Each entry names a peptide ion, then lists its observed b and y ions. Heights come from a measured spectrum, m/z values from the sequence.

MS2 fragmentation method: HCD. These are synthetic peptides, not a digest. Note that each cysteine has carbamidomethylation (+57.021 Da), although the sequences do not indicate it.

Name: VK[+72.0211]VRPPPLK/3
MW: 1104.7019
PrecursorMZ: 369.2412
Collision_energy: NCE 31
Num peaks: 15
147.113 89 y1
260.197 20 y2
278.184 21 b4^2
300.192 15 b2
326.711 22 b5^2
357.250 6 y3
375.237 31 b6^2
403.766 43 y7^2
423.763 28 b7^2
454.302 24 y4
503.824 100 y8^2
551.355 5 y5
555.361 9 b4
707.456 3 y6
749.467 7 b6

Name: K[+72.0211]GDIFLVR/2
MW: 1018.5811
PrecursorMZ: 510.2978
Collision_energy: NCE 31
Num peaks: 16
175.119 43 y1
258.145 30 b2
274.187 19 y2
324.216 1 y5^2
373.172 67 b3
381.729 1 y6^2
387.271 30 y3
410.240 1 y7^2
486.256 8 b4
534.340 64 y4
633.324 2 b5
647.424 42 y5
746.408 2 b6
762.451 44 y6
819.472 100 y7
845.477 1 b7

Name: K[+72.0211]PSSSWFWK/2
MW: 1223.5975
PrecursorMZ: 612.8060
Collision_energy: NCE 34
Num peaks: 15
147.113 61 y1
298.176 34 b2
333.192 50 y2
385.208 14 b3
480.261 27 y3
512.748 34 y8^2
559.272 6 b5
666.340 11 y4
745.352 5 b6
753.372 15 y5
840.404 26 y6
892.420 6 b7
927.436 73 y7
1024.489 100 y8
1078.499 5 b8

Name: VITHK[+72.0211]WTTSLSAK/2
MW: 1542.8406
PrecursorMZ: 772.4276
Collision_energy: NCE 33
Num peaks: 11
147.113 100 y1
218.150 66 y2
305.182 29 y3
615.828 24 y10^2
651.382 34 b5
666.351 69 y11^2
707.393 24 y7
722.893 21 y12^2
893.473 54 y8
1093.589 53 y9
1331.695 32 y11

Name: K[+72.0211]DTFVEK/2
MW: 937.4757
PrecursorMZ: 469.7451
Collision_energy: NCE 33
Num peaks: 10
147.113 100 y1
276.155 33 y2
312.174 18 y5^2
316.150 31 b2
375.224 19 y3
417.198 21 b3
522.292 8 y4
564.266 8 b4
623.340 31 y5
738.367 53 y6

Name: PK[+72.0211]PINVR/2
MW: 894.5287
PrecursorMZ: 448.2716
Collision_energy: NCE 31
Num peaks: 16
175.119 8 y1
254.660 1 b4^2
274.187 1 y2
298.176 37 b2
299.687 4 y5^2
311.682 1 b5^2
361.216 1 b6^2
388.230 3 y3
395.229 1 b3
399.745 8 y6^2
501.314 3 y4
508.313 1 b4
598.367 100 y5
622.356 1 b5
721.424 1 b6
798.483 9 y6